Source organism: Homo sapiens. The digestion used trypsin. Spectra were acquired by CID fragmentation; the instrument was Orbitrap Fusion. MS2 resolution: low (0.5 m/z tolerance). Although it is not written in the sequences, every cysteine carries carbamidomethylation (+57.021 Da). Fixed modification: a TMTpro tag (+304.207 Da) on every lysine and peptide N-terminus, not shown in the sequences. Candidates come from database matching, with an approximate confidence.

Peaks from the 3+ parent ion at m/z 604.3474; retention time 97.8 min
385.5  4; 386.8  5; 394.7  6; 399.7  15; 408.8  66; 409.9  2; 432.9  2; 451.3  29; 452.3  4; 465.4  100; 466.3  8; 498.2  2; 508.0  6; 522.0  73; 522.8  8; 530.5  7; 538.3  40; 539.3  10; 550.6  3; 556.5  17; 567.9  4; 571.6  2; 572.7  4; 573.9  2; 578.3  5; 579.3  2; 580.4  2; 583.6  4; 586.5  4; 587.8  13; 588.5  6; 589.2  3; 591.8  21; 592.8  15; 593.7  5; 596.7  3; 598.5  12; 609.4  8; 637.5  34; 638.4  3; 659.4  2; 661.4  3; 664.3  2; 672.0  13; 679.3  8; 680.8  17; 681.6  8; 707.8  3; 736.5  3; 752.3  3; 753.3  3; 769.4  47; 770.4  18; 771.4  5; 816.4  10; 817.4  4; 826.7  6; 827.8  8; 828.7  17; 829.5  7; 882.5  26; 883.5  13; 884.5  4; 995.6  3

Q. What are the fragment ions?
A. 451.3: y(1)+ | 538.3: y(2)+ | 609.4: y(3)+ | 769.4: y(4)+ | 882.5: y(5)+ | 995.6: y(6)+ | 578.3: b(3)+ | 679.3: b(4)+ | 816.4: b(5)+ | 408.8: b(5)++ | 465.4: b(6)++ | 522.0: b(7)++ | 637.5: b(9)++ | 680.8: b(10)++ | 661.4: b(4)-H2O+ | 399.7: b(5)-H2O++ | 672.0: b(10)-H2O++ | 598.5: precursor-H2O+++ | 452.3: y(1)+ 13C | 539.3: y(2)+ 13C | 579.3: b(3)+ 13C | 770.4: y(4)+ 13C | 817.4: b(5)+ 13C | 883.5: y(5)+ 13C

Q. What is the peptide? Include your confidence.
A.
1. SSVTHLLCASK, probability 0.99